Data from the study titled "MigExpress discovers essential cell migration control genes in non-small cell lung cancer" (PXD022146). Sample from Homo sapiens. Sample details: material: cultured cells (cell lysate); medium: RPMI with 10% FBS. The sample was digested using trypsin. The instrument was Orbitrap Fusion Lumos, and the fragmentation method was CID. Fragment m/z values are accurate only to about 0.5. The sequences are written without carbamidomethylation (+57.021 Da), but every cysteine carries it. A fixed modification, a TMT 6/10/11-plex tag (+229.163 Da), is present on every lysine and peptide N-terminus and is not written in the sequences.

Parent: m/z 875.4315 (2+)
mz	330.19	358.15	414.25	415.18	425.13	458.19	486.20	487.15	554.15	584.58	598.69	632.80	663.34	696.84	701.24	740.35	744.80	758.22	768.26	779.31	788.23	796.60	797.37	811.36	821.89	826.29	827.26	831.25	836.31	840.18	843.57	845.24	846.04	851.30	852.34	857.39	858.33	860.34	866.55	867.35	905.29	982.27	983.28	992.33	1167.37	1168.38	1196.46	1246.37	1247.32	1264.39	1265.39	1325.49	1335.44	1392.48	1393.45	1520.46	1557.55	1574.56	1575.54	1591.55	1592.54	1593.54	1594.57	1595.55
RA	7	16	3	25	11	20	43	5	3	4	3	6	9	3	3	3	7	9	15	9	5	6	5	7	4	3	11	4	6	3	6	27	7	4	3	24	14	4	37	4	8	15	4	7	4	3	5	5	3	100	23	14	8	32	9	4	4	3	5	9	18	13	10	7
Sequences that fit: {"QGAPGQHSGFEYSR": "almost certain"}
Chemical formula: C73[13C]4H113N22[15N]O24
Error: +2.9 ppm
Bonds covered: 11 of 13
Protein: Cystathionine gamma-lyase (CTH, P32929)
Position in protein: 49-62
Measured neutral mass: 1748.848 Da
Residues whose order the peaks leave open: G5-Q6, Y12-S13
Ion assignments: 425.13 y(3), 554.15 y(4), 701.24 y(5), 758.22 y(6), 845.24 y(7), 982.27 y(8), 1167.37 y(10), 1264.39 y(11), 632.80 y(11) 2+, 1335.44 y(12), 1392.48 y(13), 696.84 y(13) 2+, 358.15 b(1), 415.18 b(2), 486.20 b(3), 768.26 b(6), 905.29 b(7), 992.33 b(8), 1196.46 b(10), 598.69 b(10) 2+, 1325.49 b(11), 663.34 b(11) 2+, 1575.54 b(13), 827.26 y(7)-H2O, 1246.37 y(11)-H2O, 1557.55 b(13)-H2O, 779.31 b(13)-H2O 2+, 330.19 a(1), 458.19 a(3), 866.55 precursor-H2O 2+, 487.15 b(3) iso1, 983.28 y(8) iso1, 1168.38 y(10) iso1, 1265.39 y(11) iso1, 1393.45 y(13) iso1